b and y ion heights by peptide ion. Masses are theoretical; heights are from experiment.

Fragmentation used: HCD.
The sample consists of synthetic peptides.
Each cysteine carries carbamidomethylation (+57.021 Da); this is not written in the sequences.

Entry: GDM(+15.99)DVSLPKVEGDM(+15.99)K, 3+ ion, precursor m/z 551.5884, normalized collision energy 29
147.113 9 y(1)
173.056 17 b(2)
294.148 55 y(2)
320.091 20 b(3)
347.657 1 y(6)^2
411.705 5 y(7)^2
435.118 18 b(4)
460.231 100 y(8)^2
466.197 13 y(4)
516.773 20 y(9)^2
534.186 6 b(5)
560.289 95 y(10)^2
595.239 21 y(5)
609.824 42 y(11)^2
667.337 82 y(12)^2
694.308 25 y(6)
740.855 36 y(13)^2
822.403 7 y(7)
919.455 43 y(8)
1032.539 1 y(9)
1119.571 5 y(10)
1187.561 2 b(11)

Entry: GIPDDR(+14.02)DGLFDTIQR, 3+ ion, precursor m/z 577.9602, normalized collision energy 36
171.113 20 b(2)
175.119 34 y(1)
303.178 21 y(2)
392.185 6 b(7)^2
416.262 23 y(3)
517.309 83 y(4)
617.831 27 y(10)^2
632.336 73 y(5)
675.344 89 y(11)^2
732.857 45 y(12)^2
779.405 37 y(6)
781.384 100 y(13)^2
783.363 37 b(7)
1064.537 9 y(9)

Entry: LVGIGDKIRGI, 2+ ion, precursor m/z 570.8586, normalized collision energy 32
213.160 25 b(2)
270.181 30 b(3)
345.224 5 y(3)
379.730 12 y(7)^2
383.265 1 b(4)
436.272 10 y(8)^2
458.309 8 y(4)
464.782 76 y(9)^2
476.801 3 b(9)^2
505.311 3 b(10)^2
514.317 65 y(10)^2
586.404 22 y(5)
683.409 1 b(7)
701.430 9 y(6)
758.452 74 y(7)
871.536 9 y(8)
928.557 100 y(9)
1027.626 5 y(10)

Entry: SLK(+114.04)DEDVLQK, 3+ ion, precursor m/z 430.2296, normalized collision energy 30
147.113 44 y(1)
194.631 2 y(3)^2
201.123 38 b(2)
222.134 4 b(3)^2
244.166 4 y(4)^2
275.171 40 y(2)
388.255 100 y(3)
443.261 18 b(3)
487.324 38 y(4)
507.759 7 b(8)^2
544.783 26 y(8)^2
558.288 6 b(4)
602.351 41 y(5)
687.331 3 b(5)
731.393 23 y(6)
802.358 18 b(6)
846.420 40 y(7)
901.426 5 b(7)

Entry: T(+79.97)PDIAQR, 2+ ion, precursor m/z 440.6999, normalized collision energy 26
175.119 10 y(1)
279.074 2 b(2)
303.178 10 y(2)
350.193 94 y(6)^2
374.215 50 y(3)
487.299 100 y(4)
602.326 61 y(5)
699.378 96 y(6)

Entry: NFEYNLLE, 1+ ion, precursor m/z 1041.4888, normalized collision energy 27
262.119 47 b(2)
391.161 59 b(3)
554.225 23 b(4)
668.267 30 b(5)
781.352 100 b(6)
894.436 14 b(7)

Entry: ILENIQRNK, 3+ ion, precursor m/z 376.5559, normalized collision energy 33
147.113 81 y(1)
227.175 12 b(2)
261.156 12 y(2)
273.161 7 y(4)^2
329.703 12 y(5)^2
386.725 34 y(6)^2
417.257 17 y(3)
451.246 22 y(7)^2
507.788 22 y(8)^2
545.315 100 y(4)
658.399 41 y(5)
772.442 95 y(6)
901.485 28 y(7)

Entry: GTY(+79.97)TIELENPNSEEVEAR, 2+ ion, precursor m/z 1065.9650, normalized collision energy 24
175.119 3 y(1)
246.156 6 y(2)
375.199 14 y(3)
503.154 7 b(4)
616.238 7 b(5)
745.280 18 b(6)
819.384 5 y(7)
858.365 18 b(7)
987.407 16 b(8)
1030.480 100 y(9)
1101.450 20 b(9)
1144.523 64 y(10)
1273.566 40 y(11)
1386.650 28 y(12)
1515.692 24 y(13)
1628.776 6 y(14)

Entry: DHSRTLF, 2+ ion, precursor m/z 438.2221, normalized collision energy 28
166.086 20 y(1)
248.617 2 b(4)^2
253.093 53 b(2)
279.170 3 y(2)
299.141 16 b(5)^2
340.125 2 b(3)
355.683 30 b(6)^2
380.709 45 y(6)^2
496.226 2 b(4)
536.319 7 y(4)
597.274 10 b(5)
623.351 100 y(5)
710.358 13 b(6)
760.410 1 y(6)

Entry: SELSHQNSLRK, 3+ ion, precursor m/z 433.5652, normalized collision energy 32
147.113 15 y(1)
217.082 61 b(2)
303.214 6 y(2)
309.190 1 y(5)^2
416.298 8 y(3)
441.749 100 y(7)^2
485.265 90 y(8)^2
503.330 15 y(4)
541.807 93 y(9)^2
606.328 13 y(10)^2
617.373 49 y(5)
745.432 78 y(6)
882.490 9 y(7)
969.522 7 y(8)

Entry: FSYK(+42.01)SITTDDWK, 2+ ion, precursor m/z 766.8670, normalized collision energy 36
147.113 20 y(1)
235.108 21 b(2)
333.192 100 y(2)
398.171 2 b(3)
448.219 29 y(3)
563.246 23 y(4)
568.277 7 b(4)
664.294 31 y(5)
765.341 65 y(6)
878.425 27 y(7)
965.457 89 y(8)
1135.563 25 y(9)
1298.626 6 y(10)
1385.658 3 y(11)

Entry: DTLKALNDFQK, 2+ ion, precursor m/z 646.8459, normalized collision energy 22
147.113 25 y(1)
217.082 13 b(2)
275.171 13 y(2)
330.166 12 b(3)
422.240 47 y(3)
458.261 10 b(4)
482.267 38 y(8)^2
529.298 28 b(5)
537.267 12 y(4)
538.809 48 y(9)^2
573.793 3 b(10)^2
589.332 61 y(10)^2
642.382 25 b(6)
651.310 31 y(5)
756.425 6 b(7)
764.394 33 y(6)
835.431 100 y(7)
871.452 40 b(8)
963.526 26 y(8)
1018.520 9 b(9)
1076.610 5 y(9)
1146.579 21 b(10)

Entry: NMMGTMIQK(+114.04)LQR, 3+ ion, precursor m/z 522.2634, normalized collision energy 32
175.119 37 y(1)
246.091 25 b(2)
303.178 30 y(2)
377.131 10 b(3)
416.262 44 y(3)
450.275 16 y(6)^2
515.795 8 y(7)^2
566.319 10 y(8)^2
594.830 13 y(9)^2
658.399 64 y(4)
660.350 18 y(10)^2
786.458 100 y(5)
899.542 48 y(6)
1030.583 22 y(7)
1188.652 3 y(9)